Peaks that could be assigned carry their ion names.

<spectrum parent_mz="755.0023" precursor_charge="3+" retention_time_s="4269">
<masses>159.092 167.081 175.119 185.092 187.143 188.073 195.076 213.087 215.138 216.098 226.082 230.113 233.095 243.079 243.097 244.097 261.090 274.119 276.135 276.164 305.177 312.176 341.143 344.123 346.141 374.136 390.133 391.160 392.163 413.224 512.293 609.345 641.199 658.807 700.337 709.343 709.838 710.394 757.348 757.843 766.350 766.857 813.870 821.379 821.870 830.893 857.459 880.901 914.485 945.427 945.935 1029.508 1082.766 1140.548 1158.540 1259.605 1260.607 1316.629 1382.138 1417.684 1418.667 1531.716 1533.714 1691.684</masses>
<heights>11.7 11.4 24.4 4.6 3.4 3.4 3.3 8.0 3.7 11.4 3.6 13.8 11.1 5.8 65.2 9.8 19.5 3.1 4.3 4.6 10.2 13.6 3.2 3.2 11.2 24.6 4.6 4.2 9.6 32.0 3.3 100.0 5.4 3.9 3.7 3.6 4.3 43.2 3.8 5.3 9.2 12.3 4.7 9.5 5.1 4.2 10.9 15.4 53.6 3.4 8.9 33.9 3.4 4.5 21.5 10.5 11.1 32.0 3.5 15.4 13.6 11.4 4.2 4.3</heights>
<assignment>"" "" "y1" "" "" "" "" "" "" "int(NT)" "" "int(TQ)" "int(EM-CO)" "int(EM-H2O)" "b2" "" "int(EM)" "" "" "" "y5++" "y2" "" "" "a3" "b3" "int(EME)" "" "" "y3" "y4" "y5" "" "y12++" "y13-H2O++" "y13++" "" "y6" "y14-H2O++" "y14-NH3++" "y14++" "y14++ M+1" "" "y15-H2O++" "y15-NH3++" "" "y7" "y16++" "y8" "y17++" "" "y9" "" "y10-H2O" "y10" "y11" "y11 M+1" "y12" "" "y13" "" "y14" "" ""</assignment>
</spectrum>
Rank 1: [Acetyl]-AEMETQNTGTEDGFTPVTHR (high)
Mods: acetylation on the N-terminus; Molecular formula: C93H143N27O37S; Mass error: -0.4 ppm; Intensity explained: 82%; Bond coverage: 17 of 19; Measured neutral mass: 2261.985 Da

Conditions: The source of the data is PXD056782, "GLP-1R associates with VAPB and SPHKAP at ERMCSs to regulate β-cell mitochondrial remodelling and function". Source species: Rattus norvegicus. The proteins were cleaved with trypsin. MS2 spectra: HCD, acquired on Q Exactive.